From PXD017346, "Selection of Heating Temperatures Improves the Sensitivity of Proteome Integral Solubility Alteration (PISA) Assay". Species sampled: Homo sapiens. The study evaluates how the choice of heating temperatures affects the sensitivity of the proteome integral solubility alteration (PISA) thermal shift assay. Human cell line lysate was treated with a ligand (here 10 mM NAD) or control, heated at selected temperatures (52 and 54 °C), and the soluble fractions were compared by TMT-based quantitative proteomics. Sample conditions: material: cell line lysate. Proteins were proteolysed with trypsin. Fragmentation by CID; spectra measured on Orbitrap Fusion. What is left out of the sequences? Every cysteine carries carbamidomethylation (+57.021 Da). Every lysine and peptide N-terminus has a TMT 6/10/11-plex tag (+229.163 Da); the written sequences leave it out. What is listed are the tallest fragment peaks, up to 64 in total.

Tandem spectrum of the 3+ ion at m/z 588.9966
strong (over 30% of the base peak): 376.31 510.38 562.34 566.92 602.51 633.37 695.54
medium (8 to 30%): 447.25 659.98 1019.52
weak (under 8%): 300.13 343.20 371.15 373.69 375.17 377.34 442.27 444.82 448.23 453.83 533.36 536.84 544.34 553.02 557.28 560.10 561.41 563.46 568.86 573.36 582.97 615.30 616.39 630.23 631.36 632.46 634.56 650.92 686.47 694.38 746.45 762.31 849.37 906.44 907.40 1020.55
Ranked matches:
1. IGCAMSGLIADAK (0.85)
2. something unlisted (0.15)
PTMs: only the fixed ones | Formula: C70[13C]8H135N17[15N]2O22S2 | Bonds covered: 4 of 12 | Source protein: Proteasome subunit alpha type-5 (PSMA5, P28066) | Taxon: Homo sapiens | Observed mass: 1763.968 Da | Stretches of unproven order: I1-G7, D11-K13
Peak identities:
- y3, 562.34
- y4, 633.37
- y5, 746.45
- b7, 906.44
- b8, 1019.52
- y3-H2O, 544.34